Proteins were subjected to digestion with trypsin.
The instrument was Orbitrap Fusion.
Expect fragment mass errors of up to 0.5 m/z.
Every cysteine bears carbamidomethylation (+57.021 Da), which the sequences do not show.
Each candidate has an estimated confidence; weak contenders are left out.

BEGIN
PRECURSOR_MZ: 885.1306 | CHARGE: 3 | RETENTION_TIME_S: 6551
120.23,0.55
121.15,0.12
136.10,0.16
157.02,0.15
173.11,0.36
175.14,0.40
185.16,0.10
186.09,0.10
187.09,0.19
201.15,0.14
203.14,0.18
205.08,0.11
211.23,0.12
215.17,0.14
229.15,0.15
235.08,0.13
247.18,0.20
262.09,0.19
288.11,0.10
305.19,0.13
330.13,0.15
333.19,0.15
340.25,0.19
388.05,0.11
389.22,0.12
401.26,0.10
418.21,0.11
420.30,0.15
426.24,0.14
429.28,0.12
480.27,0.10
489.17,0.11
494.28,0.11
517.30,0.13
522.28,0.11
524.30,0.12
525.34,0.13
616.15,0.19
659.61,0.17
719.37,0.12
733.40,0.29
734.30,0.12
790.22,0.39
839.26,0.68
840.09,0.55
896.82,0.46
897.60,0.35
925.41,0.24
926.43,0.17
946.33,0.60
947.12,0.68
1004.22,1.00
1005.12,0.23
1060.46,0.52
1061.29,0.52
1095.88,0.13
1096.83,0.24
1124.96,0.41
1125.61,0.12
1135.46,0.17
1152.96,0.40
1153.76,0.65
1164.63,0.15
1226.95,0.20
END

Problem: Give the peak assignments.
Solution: [(175.14, "y1 +R"), (420.30, "y7++"), (616.15, "y10++ +PFF"), (733.40, "y12++ +FS"), (839.26, "y14++ +VI"), (896.82, "y15++ +D"), (946.33, "y16++ +V"), (1060.46, "y18++ +LD"), (1095.88, "y19++ +A"), (1152.96, "y21++ +GG"), (203.14, "b2 +SD"), (426.24, "y3-H2O"), (524.30, "y4-NH3"), (389.22, "b4-H2O"), (517.30, "b6-H2O"), (489.17, "y12+++ or b10++"), (120.23, "imm F")]

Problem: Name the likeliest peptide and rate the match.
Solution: SDFGGALDVDVIFSPFFNALPIRR (99%)

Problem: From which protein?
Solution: Glycolipid-binding domain-containing protein (MSMEI_6164, I7FUL5), residues 110 to 133; it is shared, with other genes numbering 1.